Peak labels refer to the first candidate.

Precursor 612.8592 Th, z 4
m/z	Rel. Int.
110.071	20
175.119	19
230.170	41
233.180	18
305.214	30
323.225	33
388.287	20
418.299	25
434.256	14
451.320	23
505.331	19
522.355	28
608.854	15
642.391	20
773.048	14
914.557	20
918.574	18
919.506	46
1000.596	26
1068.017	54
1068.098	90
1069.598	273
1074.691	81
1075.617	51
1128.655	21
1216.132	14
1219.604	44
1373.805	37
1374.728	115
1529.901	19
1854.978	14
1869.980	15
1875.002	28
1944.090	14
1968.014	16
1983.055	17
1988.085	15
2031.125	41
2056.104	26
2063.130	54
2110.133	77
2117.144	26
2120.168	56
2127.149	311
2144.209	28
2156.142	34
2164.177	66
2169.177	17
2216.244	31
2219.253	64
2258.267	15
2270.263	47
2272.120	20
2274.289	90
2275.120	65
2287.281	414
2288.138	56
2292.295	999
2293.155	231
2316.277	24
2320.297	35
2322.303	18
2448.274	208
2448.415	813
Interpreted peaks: 451.320 -> y1, 522.355 -> y2, 1075.617 -> y7, 1374.728 -> y10, 1944.090 -> y12, 2031.125 -> y13, 418.299 -> b1, 505.331 -> b2, 642.391 -> b3, 1074.691 -> b4, 1373.805 -> b7, 1529.901 -> b8, 2448.415 -> parent, 110.071 -> imm. H, 305.214 -> cleaved tag
Peptide call: (+304.21)-LSHK(+304.21)PSDRPNGEAK(+304.21), probability 0.90
Elemental formula: C88[13C]21H181N25[15N]6O31
Precursor error: +0.4 ppm
Matched intensity: 26%
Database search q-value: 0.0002
Order taken from the database: P5-D7, P9-E12

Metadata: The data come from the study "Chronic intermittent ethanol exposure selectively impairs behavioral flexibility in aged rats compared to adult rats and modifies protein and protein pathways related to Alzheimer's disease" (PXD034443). Derived from Rattus norvegicus. Experimental condition: material: hippocampus; time: young adult (8 weeks old at start); tmt mix: ethanol gavage and water gavage rats; fraction: 11. The protein sample was treated with trypsin for digestion. The mass spectrometer was Q Exactive HF.